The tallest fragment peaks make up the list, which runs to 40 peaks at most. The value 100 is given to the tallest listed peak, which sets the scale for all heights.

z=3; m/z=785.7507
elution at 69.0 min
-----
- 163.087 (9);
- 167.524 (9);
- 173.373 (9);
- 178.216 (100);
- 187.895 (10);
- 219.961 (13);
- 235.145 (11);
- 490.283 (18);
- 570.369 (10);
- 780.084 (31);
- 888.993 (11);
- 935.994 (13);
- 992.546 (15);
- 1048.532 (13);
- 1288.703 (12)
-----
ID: EK(+114.04)LC(+57.02)FLDKVEPHATIAEIK, weak
Peak assignments: 780.084 precursor-NH3+++; 490.283 y9++; 992.546 y17++; 935.994 y16++; 1048.532 b17++

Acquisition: Sample from Homo sapiens. The sample: strain: HEK293T; material: cells; genotype: mysterin ATPase mutant (K2426A/K2775A) overexpression; extract: K-ε-GG ubiquitin remnant peptide enrichment. Proteins were digested with trypsin. For these measurements the instrument was Orbitrap Fusion Lumos and fragmentation was done by HCD.